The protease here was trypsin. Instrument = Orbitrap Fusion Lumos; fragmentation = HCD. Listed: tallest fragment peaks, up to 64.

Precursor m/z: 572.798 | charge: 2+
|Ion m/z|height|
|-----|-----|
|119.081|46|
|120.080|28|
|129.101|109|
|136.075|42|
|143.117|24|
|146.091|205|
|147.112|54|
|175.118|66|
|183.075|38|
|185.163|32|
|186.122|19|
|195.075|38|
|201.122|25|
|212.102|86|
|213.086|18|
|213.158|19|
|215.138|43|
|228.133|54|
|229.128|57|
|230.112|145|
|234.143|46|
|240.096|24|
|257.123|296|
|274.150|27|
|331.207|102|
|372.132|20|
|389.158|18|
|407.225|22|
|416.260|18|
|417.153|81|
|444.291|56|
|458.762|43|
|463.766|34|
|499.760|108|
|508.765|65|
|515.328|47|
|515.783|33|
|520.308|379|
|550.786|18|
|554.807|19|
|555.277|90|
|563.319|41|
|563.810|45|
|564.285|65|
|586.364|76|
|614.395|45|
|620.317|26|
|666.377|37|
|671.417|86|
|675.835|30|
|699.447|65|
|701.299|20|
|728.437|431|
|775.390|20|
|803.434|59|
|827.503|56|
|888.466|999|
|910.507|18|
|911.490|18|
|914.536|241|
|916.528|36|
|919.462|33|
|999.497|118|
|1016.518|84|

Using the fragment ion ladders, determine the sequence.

Precursor record: m/z 572.798 | charge 2+ | neutral mass 1143.581 Da.

y-ion ladder, read starting at the C-terminus, from H2O plus a proton (19.018):
y1 175.118: +156.100 = R
y? 331.207: +156.089 = tentatively R, or G + V, order unknown
y? 444.291: +113.084 = L/I
y? 614.395: +170.104 = tentatively A + V, or G + L/I, order unknown
y? 671.417: +57.022 = G
y? 728.437: +57.020 = G
y? 888.466: +160.029 = C(+57.02)
y? 1016.518: +128.052 = Q
What remains between the final y ion and the whole peptide (MH+)? 128.07 = A with the terminal +57.02

Reading the b ions from the N-terminus, with a proton (1.007) as the start:
b2 257.123: +256.116 = tentatively Q + Q
b3 417.153: +160.030 = C(+57.02)
b? 701.299: +284.146 = tentatively F + H, or Q + R, order unknown

The steps fix [Carbamidomethyl]-AQC[Carbamidomethyl]GG(170.104 Da)L(156.089 Da)R, where a mass stands for residues that they leave open. Any L could be I.

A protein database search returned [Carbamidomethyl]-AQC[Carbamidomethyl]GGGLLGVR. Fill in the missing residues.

170.104 = GL (calculated 170.106)
156.089 = GV (calculated 156.090)
The whole peptide comes to 1143.582 Da, against 1143.581 measured.

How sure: highly likely, 90%
Assignments:
175.118 y1+ +R
331.207 y3+ +GV
444.291 y4+ +L
614.395 y6+ +GL
671.417 y7+ +G
728.437 y8+ +G
888.466 y9+ +C[Carbamidomethyl]
1016.518 y10+ +Q
508.765 y10++
257.123 b2+ +[Carbamidomethyl]-AQ
417.153 b3+ +C[Carbamidomethyl]
701.299 b7+
999.497 y10-NH3+
240.096 b2-NH3+
229.128 a2+
389.158 a3+
564.285 p-NH3++
228.133 GGL internal